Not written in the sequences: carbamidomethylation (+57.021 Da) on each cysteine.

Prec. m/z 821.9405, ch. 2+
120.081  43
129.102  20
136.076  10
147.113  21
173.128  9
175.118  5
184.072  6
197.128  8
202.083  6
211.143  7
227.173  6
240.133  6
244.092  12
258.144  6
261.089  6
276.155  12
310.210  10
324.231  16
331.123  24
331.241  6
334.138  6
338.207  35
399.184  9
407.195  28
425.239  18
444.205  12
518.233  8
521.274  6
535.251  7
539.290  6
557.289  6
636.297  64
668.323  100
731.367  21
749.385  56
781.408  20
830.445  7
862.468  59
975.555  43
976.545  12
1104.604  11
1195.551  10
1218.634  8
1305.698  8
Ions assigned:
m/z 129.10: y1-18
m/z 147.11: y1
m/z 184.07: int SN-18
m/z 197.13: a2
m/z 202.08: int SN
m/z 227.17: int LL
m/z 244.09: int NE
m/z 258.14: y2-18
m/z 261.09: int ME
m/z 276.16: y2
m/z 310.21: a3
m/z 331.12: int SNE
m/z 338.21: b3
m/z 407.20: y3
m/z 425.24: b4
m/z 444.21: int LSNE
m/z 521.27: b5-18
m/z 535.25: y4
m/z 636.30: y5
m/z 668.32: b6
m/z 731.37: y6-18
m/z 749.39: y6
m/z 781.41: b7
m/z 862.47: y7
m/z 975.56: y8
m/z 1104.60: y9
m/z 1218.63: y10
Match: (-17.03)-QLLSNELLLTQMEK
Confidence: 0.99
Mods: cyclisation to pyroglutamate on the N-terminus; Calculated monoisotopic mass: 1641.8648 Da; Precursor mass error: +1.0 ppm; Matched intensity: 78%; Cleavages seen: 11 of 13; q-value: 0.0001; Protein: Exportin-5 (Xpo5, Q924C1); Residues: 632-645; Species: Mus musculus; Stretches of unproven order: Q1-L3

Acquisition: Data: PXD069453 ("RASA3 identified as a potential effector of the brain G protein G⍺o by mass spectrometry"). Species of origin: Mus musculus. Sample details: material: whole brain lysate immunoprecipitate; treatment: anti-Gαo IP, GDP; dose: 100 µM nucleotide; extract: gel plug in-gel tryptic digest. Proteolysis was carried out with trypsin. The mass spectrometer was Q Exactive Plus.